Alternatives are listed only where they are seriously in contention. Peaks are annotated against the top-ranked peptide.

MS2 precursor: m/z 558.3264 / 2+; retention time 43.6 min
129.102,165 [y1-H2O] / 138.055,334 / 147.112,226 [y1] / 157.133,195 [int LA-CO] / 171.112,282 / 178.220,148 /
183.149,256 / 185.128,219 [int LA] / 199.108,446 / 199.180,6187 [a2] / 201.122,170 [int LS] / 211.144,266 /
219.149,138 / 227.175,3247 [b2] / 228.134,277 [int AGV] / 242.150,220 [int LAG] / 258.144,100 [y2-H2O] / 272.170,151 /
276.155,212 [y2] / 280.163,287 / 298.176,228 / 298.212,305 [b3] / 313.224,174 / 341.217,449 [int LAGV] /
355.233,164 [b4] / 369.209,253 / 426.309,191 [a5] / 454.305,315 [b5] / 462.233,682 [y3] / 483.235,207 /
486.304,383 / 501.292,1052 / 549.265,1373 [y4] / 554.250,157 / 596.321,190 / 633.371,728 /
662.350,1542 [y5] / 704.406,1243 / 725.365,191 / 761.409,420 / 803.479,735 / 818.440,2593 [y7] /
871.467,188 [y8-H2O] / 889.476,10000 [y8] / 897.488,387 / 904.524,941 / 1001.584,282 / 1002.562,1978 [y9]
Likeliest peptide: ILAGVLSWEK
Certainty: confident, 99%
Other possibilities: nothing close
PTMs: none; Chemical formula: C53H86N12O14; Monoisotopic mass: 1114.6386 Da; Error: -0.4 ppm; Cleavages seen: 9 of 9; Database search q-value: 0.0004; Neutral mass: 1114.638 Da; Cleavage: one end was not made by the enzyme; Order taken from the database: none

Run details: The sample: run type: standard; material: synthetic tryptic peptide pool. Note that the data were acquired on Orbitrap Fusion ETD with HCD fragmentation. Source: synthetic peptides.